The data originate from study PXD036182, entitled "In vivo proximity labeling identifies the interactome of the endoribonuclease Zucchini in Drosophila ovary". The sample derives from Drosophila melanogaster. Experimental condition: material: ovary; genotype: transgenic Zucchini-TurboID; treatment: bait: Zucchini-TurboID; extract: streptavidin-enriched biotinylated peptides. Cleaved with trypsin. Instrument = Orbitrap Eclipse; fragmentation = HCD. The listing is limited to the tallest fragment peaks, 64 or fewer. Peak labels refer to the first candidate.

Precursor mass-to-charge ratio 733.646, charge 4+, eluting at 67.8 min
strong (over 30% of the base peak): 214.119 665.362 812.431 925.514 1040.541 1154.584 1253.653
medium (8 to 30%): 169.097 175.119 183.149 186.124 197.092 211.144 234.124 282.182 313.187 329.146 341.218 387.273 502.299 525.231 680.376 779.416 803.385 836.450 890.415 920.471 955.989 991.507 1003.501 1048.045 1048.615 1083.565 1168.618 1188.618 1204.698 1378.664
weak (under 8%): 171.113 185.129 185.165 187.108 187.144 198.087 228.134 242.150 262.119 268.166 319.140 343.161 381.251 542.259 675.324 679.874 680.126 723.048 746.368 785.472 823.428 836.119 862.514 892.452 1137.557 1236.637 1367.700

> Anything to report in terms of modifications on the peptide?
Yes, modified as follows: carbamidomethylation on C17 and carbamidomethylation on K20.

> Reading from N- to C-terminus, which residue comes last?
Arginine, R.

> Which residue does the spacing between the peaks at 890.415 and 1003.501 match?
With a residue mass of 113.084, leucine or isoleucine (L/I) matches the gap of 113.086.

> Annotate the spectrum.
- y1 +R, 175.119
- y6, 675.324
- y7 +A, 746.368
- y8 +G, 803.385
- y9 +S, 890.415
- y10 +L, 1003.501
- y11 +K[+57.0215], 1188.618
- y15^2, 823.428
- y17^2 +GH, 920.471
- y18^2 +A, 955.989
- y19^2 +A, 991.507
- y20^2 +I, 1048.045
- y21^2 +A, 1083.565
- y23^2 +GL, 1168.618
- y23^3, 779.416
- y24^3 +V, 812.431
- y25^3 +A, 836.119
- y27^4 +PL, 679.874
- b3-18, 198.087
- internal-AVG, 228.134
- internal-GLA, 242.150
- internal-APL, 282.182
- internal-IAAG, 313.187
- internal-LAVG, 341.218
- internal-PLAV, 381.251
- y27^4+i, 680.126
- y27^4+2i, 680.376
- y25^3+i, 836.450

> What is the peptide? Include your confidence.
GSAPLAVGLAIAAGHLC[+57.0215]AIK[+57.0215]LSGASMNPAR
ID confidence: 85%
Competing matches: none